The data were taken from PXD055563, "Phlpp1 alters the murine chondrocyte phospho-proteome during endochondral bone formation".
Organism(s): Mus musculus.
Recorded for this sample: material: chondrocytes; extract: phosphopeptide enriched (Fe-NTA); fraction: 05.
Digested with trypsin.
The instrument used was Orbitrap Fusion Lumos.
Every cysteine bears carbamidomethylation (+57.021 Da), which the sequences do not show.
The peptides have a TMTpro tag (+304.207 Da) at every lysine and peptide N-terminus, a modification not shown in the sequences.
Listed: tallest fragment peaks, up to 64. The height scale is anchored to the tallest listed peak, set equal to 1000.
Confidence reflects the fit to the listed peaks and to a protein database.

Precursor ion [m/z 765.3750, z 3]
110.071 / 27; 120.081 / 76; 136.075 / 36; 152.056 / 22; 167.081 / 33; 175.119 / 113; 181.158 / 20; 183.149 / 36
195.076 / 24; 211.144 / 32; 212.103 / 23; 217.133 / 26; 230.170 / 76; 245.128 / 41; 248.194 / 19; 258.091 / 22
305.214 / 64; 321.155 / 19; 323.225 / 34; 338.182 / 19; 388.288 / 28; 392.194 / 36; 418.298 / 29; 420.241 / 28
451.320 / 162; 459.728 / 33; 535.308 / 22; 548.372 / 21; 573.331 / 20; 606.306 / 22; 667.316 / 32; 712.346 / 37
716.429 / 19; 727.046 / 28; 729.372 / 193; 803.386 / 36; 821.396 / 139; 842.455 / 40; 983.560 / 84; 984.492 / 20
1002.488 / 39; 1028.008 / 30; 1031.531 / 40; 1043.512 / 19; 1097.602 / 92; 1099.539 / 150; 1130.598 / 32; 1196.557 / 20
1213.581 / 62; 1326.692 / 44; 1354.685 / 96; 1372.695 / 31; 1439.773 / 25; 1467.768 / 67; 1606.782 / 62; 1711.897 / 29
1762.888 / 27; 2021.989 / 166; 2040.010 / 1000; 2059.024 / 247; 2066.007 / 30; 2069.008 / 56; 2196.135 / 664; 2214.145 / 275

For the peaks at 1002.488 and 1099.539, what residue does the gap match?
Gap of 97.051 observed, consistent with residue mass 97.053 for proline (P).

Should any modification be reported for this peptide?
Yes, the peptide carries phosphorylation on S7.

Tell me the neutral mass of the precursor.
Multiplying (m/z − 1.00728) by 3 gives a neutral mass of 2293.103 Da.

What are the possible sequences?
#1 ERPGLGS[Phospho]NPCIPFFYR, probability 0.99

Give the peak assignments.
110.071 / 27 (?); 120.081 / 76 (imm(F)); 136.075 / 36 (imm(Y)); 152.056 / 22 (?); 167.081 / 33 (?); 175.119 / 113 (y1); 181.158 / 20 (?); 183.149 / 36 (?)
195.076 / 24 (?); 211.144 / 32 (?); 212.103 / 23 (?); 217.133 / 26 (?); 230.170 / 76 (?); 245.128 / 41 (?); 248.194 / 19 (?); 258.091 / 22 (?)
305.214 / 64 (whole tag); 321.155 / 19 (y2-NH3); 323.225 / 34 (?); 338.182 / 19 (y2); 388.288 / 28 (?); 392.194 / 36 (int. PFF); 418.298 / 29 (?); 420.241 / 28 (?)
451.320 / 162 (?); 459.728 / 33 (?); 535.308 / 22 (?); 548.372 / 21 (?); 573.331 / 20 (b2-NH3); 606.306 / 22 (?); 667.316 / 32 (?); 712.346 / 37 (y5-NH3)
716.429 / 19 (?); 727.046 / 28 (?); 729.372 / 193 (y5); 803.386 / 36 (?); 821.396 / 139 (?); 842.455 / 40 (y6); 983.560 / 84 (b7-H3PO4); 984.492 / 20 (?)
1002.488 / 39 (y7); 1028.008 / 30 (?); 1031.531 / 40 (?); 1043.512 / 19 (?); 1097.602 / 92 (b8-H3PO4); 1099.539 / 150 (y8); 1130.598 / 32 (?); 1196.557 / 20 (y9-NH3)
1213.581 / 62 (y9); 1326.692 / 44 (?); 1354.685 / 96 (b10-H3PO4); 1372.695 / 31 (?); 1439.773 / 25 (?); 1467.768 / 67 (b11-H3PO4); 1606.782 / 62 (y14-H3PO4); 1711.897 / 29 (b13-H3PO4)
1762.888 / 27 (y15-H3PO4); 2021.989 / 166 (?); 2040.010 / 1000 (?); 2059.024 / 247 (?); 2066.007 / 30 (?); 2069.008 / 56 (?); 2196.135 / 664 (?); 2214.145 / 275 (?)

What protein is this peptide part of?
Golgin subfamily A member 2 (Golga2, Q921M4), residues 972 to 987.